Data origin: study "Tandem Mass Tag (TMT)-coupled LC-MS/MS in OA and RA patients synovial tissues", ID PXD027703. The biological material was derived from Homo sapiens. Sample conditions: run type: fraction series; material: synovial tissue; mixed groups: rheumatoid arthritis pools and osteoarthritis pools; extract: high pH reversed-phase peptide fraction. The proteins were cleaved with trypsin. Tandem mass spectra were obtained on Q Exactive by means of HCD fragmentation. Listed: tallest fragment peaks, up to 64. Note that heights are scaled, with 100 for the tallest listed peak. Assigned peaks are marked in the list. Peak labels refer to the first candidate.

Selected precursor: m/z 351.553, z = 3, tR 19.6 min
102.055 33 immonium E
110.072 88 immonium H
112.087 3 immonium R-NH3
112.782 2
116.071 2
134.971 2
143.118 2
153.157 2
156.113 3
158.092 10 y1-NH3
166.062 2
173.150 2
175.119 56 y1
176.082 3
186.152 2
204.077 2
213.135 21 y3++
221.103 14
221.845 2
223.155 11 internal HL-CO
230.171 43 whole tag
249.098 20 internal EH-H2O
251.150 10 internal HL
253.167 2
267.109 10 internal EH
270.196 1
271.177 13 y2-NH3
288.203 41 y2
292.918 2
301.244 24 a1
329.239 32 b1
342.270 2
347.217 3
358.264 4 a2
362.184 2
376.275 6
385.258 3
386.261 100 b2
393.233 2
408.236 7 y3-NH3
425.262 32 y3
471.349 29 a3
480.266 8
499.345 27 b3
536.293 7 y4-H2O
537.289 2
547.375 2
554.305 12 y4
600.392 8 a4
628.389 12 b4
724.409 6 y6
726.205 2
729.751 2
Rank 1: (tmt)-VGLEHLR 99%
Modifications: a TMT 6/10/11-plex tag on the N-terminus
Molecular formula: C44[13C]4H82N13[15N]O12
Explained intensity: 90%
Bond coverage: 6 of 6
Protein: Collagen alpha-3(VI) chain (COL6A3, P12111)
Neutral mass: 1051.637 Da